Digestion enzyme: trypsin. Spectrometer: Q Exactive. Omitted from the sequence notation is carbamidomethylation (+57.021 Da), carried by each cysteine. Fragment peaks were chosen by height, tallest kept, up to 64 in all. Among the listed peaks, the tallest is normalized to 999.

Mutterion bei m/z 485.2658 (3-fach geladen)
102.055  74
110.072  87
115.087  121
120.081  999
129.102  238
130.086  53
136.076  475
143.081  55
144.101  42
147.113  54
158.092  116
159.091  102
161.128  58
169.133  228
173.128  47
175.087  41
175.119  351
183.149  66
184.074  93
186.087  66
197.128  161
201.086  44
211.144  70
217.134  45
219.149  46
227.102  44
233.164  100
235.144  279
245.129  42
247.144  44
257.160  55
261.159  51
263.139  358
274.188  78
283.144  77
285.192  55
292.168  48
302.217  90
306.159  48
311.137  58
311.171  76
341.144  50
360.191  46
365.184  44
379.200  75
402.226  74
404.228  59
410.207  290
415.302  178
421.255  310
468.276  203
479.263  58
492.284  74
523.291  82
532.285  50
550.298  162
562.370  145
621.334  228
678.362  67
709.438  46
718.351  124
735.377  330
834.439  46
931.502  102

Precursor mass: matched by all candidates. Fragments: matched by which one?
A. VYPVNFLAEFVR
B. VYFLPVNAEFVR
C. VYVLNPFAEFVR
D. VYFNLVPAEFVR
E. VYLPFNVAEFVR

B, VYFLPVNAEFVR.

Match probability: 0.99
Annotated peaks: 120.081 Imm-F, 136.076 Imm-Y, 263.139 b2, 175.119 y1, 735.377 y6, 421.255 y3, 410.207 b3, 235.144 a2, 169.133 internal-PV-CO, 621.334 y5, 550.298 y4, 197.128 internal-PV, 718.351 y6-NH3, 158.092 y1-NH3, 931.502 y8, 233.164 internal-FL-CO, 523.291 b4, 274.188 y2, 283.144 internal-YF-CO, 311.171 y5^2+, 102.055 Imm-E, 211.144 internal-LP, 186.087 internal-NA, 183.149 internal-LP-CO, 404.228 y3-NH3, 311.137 internal-YF, 479.263 parent-H2O^3+, 257.160 y2-NH3, 261.159 internal-FL, 532.285 y4-H2O, 219.149 internal-FV-CO, 834.439 y7, 247.144 internal-FV, 201.086 internal-AE, 245.129 b2-H2O